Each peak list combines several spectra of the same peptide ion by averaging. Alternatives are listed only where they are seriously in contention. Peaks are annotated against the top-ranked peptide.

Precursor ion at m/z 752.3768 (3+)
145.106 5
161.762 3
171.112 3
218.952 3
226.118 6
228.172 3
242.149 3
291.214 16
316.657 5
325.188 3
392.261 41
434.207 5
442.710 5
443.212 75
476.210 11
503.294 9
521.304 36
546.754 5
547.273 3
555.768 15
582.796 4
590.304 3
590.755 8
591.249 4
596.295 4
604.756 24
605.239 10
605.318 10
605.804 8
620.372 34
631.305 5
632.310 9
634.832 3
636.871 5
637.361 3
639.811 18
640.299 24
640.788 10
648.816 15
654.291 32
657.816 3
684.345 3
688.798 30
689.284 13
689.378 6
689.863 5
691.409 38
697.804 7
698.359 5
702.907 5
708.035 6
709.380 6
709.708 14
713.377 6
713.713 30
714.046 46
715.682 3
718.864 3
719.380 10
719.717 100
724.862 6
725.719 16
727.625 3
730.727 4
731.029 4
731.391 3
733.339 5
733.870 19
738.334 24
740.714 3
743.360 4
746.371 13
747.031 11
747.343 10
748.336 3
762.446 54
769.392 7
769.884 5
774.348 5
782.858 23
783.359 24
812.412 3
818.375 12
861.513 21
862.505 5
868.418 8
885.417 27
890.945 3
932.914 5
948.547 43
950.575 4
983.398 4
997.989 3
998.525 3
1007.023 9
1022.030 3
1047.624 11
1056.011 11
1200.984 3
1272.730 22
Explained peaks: y1+ 291.21, y2+ 392.26, y3+ 521.30, y4+ 620.37, y5+ 691.41, y6+ 762.45, y7+ 861.51, y8+ 948.55, y9+ 1047.62, y11+ 1272.73, y11++ 636.87, y14++ 812.41, b3+ 476.21, b4+ 632.31, b4++ 316.66, b7+ 983.40, b9++ 604.76, b10++ 654.29, b11++ 697.80, b12++ 747.34, b13++ 782.86, b14++ 818.38, y3-H2O+ 503.29, b7-H3PO4+ 885.42, b7-H3PO4++ 443.21, b9-H3PO4++ 555.77, b11-H3PO4++ 648.82, b11-H2O++ 688.80, b11-NH3++ 689.28, b12-H3PO4++ 698.36, b12-H2O++ 738.33, b13-H3PO4++ 733.87, b13-NH3++ 774.35, b14-H3PO4++ 769.39, prec-H3PO4+++ 719.72, prec-H2O+++ 746.37, int(VA) 171.11, int(PQ) 226.12, int(VAA) 242.15, int(PQV) 325.19, cleaved tag 145.11, b14-H3PO4++ M+1 769.88, b13++ M+1 783.36, y7+ M+1 862.51
Call: (+144.10)-SEDRPSS(+79.97)PQVSVAAVETK(+144.10)
Probability correct: 85%
Close rivals: (+144.10)-SEDRPS(+79.97)SPQVSVAAVETK(+144.10) (prob. 15%)
The site of the modification is ambiguous.
Theoretical neutral mass: 2254.1086 Da
Matched intensity: 69%
Organism: Mus musculus

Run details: Sample from Mus musculus. Ion dissociation was performed by HCD.